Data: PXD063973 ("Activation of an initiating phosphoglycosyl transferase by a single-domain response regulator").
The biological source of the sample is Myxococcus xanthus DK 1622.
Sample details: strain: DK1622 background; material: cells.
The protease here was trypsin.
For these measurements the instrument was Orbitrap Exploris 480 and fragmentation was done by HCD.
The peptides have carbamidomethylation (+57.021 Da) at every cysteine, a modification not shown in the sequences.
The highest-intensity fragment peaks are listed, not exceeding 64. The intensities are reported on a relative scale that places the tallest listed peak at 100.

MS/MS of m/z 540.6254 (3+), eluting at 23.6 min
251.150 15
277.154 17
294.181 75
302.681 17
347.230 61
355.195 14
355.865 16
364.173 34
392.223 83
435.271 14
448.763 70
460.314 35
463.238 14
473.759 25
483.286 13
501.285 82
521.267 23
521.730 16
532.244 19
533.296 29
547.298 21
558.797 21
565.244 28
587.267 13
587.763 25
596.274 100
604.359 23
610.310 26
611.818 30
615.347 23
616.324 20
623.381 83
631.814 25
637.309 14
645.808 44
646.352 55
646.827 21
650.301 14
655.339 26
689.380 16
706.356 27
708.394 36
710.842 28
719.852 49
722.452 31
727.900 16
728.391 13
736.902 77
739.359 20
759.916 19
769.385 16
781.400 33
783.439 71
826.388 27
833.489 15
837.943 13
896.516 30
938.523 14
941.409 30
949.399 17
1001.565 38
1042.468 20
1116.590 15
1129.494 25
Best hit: FGSVLDPSKSLDQVK
Confidence in the match: 0.90
Mods: none
Precursor error: -1.4 ppm
Explained intensity: 16%
Cleavages seen: 6 of 14
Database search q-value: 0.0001
Taxon: Myxococcus xanthus
Peak assignments:
251.150 15 ?
277.154 17 ?
294.181 75 ?
302.681 17 ?
347.230 61 ?
355.195 14 ?
355.865 16 ?
364.173 34 ?
392.223 83 ?
435.271 14 ?
448.763 70 ?
460.314 35 ?
463.238 14 ?
473.759 25 ?
483.286 13 ?
501.285 82 y9^2+
521.267 23 ?
521.730 16 ?
532.244 19 ?
533.296 29 ?
547.298 21 ?
558.797 21 y10^2+
565.244 28 ?
587.267 13 ?
587.763 25 ?
596.274 100 ?
604.359 23 ?
610.310 26 ?
611.818 30 ?
615.347 23 y11^2+
616.324 20 ?
623.381 83 ?
631.814 25 ?
637.309 14 ?
645.808 44 ?
646.352 55 ?
646.827 21 ?
650.301 14 ?
655.339 26 ?
689.380 16 y6
706.356 27 ?
708.394 36 y13^2+
710.842 28 ?
719.852 49 ?
722.452 31 ?
727.900 16 y14-18^2+
728.391 13 ?
736.902 77 y14^2+
739.359 20 ?
759.916 19 ?
769.385 16 ?
781.400 33 ?
783.439 71 ?
826.388 27 ?
833.489 15 ?
837.943 13 ?
896.516 30 ?
938.523 14 ?
941.409 30 ?
949.399 17 ?
1001.565 38 y9
1042.468 20 ?
1116.590 15 y10
1129.494 25 ?